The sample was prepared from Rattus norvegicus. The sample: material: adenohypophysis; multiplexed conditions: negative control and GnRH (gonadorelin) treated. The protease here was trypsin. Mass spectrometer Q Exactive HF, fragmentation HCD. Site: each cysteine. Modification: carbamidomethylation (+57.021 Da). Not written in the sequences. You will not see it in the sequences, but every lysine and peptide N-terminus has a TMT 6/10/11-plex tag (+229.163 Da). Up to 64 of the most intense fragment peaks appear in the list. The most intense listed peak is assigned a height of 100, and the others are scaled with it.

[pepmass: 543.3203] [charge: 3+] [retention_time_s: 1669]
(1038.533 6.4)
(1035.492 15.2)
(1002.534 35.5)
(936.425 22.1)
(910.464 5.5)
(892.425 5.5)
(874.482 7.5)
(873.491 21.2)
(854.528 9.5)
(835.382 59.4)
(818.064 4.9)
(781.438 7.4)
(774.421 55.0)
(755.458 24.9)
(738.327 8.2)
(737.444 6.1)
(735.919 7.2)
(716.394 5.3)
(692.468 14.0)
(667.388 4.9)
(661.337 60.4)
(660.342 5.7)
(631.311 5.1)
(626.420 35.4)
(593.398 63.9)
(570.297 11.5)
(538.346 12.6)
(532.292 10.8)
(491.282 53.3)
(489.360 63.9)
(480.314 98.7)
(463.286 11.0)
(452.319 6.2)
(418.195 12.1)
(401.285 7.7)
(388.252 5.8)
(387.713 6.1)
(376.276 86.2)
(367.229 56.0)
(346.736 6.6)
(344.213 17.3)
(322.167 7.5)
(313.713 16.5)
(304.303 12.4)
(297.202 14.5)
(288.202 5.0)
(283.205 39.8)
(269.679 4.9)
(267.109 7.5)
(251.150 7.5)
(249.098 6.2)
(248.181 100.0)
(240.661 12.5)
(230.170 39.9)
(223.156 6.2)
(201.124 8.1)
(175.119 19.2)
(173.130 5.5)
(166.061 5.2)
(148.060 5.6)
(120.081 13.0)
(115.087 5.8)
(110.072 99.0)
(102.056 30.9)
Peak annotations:
376.276 y(1)
489.360 y(2)
626.420 y(3)
313.713 y(3)(2+)
755.458 y(4)
854.528 y(5)
532.292 b(3)
661.337 b(4)
774.421 b(5)
873.491 b(6)
1002.534 b(7)
570.297 b(8)(2+)
737.444 y(4)-H2O
102.056 imm E
110.072 imm H
230.170 tag ion
Proposed peptide: SNTEIVEHIK
Reliability: 98%
Bonds covered: 7 of 9 | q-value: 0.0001 | Measured neutral mass: 1626.939 Da | Stretches of unproven order: S1-T3